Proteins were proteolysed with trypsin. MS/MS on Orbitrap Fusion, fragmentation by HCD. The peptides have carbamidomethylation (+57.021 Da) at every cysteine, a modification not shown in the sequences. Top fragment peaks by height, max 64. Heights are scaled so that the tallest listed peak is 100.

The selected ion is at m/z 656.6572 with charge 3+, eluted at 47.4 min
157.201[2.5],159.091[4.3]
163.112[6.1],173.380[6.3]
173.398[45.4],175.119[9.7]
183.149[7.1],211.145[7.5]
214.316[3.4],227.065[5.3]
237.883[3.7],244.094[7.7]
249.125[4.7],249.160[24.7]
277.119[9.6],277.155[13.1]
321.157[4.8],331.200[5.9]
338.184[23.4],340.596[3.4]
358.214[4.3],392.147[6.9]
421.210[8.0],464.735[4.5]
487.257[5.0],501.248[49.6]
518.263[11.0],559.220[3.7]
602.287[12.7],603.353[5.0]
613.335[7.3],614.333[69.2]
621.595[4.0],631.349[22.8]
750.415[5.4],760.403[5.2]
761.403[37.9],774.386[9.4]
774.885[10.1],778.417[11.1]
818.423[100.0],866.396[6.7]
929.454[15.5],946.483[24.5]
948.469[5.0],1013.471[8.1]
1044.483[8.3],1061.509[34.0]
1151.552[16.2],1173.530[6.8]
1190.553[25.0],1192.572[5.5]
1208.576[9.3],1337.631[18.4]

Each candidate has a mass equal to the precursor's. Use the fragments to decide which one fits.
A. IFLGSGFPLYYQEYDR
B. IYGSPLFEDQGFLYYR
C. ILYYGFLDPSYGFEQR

B fits best.

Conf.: 99%
What each peak is: y6 (818.423); y4 (614.333); y3 (501.248); y5 (761.403); y8 (1061.509); y9 (1190.553); a2 (249.160); y7 (946.483); y2 (338.184); b6 (631.349); y10 (1337.631); y7-NH3 (929.454); b2 (277.155); internal PLFED (602.287); b7 (778.417); b5 (518.263); y12²⁺ 13C (774.885); y1 (175.119); internal FE (277.119); y12²⁺ (774.386); y8-NH3 (1044.483); b4 (421.210); internal DQ (244.094); internal PL (211.145); b6-H2O (613.335); internal PL-CO (183.149); internal FED (392.147); y9-NH3 (1173.530); b7-H2O (760.403); a6 (603.353); internal PLFE (487.257); y2-NH3 (321.157); internal FE-CO (249.125); internal PLF (358.214)